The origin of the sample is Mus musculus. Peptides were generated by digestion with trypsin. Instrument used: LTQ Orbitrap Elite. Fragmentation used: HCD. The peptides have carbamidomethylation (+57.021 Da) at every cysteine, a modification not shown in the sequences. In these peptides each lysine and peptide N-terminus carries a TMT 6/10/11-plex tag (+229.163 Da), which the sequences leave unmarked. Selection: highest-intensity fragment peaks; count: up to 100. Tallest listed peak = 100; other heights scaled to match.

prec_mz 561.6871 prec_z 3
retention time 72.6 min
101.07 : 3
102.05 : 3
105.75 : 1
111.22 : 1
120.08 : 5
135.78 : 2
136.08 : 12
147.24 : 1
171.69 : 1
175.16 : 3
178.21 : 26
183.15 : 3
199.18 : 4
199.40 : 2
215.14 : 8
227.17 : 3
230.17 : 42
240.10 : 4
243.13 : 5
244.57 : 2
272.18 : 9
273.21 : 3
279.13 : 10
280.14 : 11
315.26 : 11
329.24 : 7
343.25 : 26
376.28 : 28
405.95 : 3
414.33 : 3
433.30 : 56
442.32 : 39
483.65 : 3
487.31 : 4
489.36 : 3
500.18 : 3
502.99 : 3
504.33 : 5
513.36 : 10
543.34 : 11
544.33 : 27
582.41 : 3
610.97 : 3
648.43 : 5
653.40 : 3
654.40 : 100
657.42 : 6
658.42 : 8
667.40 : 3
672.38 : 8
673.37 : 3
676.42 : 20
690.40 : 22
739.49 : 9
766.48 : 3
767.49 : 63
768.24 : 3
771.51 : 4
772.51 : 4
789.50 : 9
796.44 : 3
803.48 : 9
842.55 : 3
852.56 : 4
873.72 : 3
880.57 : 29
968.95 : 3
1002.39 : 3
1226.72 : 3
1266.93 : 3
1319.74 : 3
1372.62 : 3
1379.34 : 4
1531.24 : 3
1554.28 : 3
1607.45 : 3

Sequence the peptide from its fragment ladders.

For the precursor at m/z 561.6871 in charge state 3+, the neutral mass is 1682.039 Da.

y-ion ladder, read starting at the C-terminus, from H2O plus a proton (19.018):
y1 376.28: +357.26 = K(+229.16)
y2 433.30: +57.02 = G
y4 690.40: +257.10 = tentatively A + W, or C(+57.02) + P, or E + Q, order unknown
y5 803.48: +113.08 = L/I
Taking the last y ion from MH+ leaves 879.57 = an open gap

b series from the N-terminal end, starting value H+ (1.007):
b1 343.25: +342.24 = L/I with the terminal +229.16
b2 442.32: +99.07 = V
b4 654.40: +212.08 = tentatively D + P, order unknown
b5 767.49: +113.09 = L/I
b6 880.57: +113.08 = L/I

Result: LV{212.08}LLL{257.10}GK, incomplete where a mass is shown. Leu and Ile weigh the same, so both are written L.

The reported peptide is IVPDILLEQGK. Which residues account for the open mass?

Gap 212.08 -> PD (212.080)
Gap 257.10 -> EQ (257.101)
Calculated mass 1682.038 Da; observed 1682.039 Da.

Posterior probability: 99%
Fragment annotation: {"376.28": "y1 +K", "433.30": "y2 +G", "690.40": "y4 +EQ", "803.48": "y5 +L", "343.25": "b1 +I", "442.32": "b2 +V", "654.40": "b4 +PD", "767.49": "b5 +I", "880.57": "b6 +L", "544.33": "y3-NH3", "672.38": "y4-H2O", "673.37": "y4-NH3", "315.26": "a1", "414.33": "a2", "739.49": "a5", "199.18": "internal IL-CO", "215.14": "internal LE-CO", "227.17": "internal IL", "243.13": "internal LE", "101.07": "Imm-Q", "102.05": "Imm-E", "230.17": "intact tag"}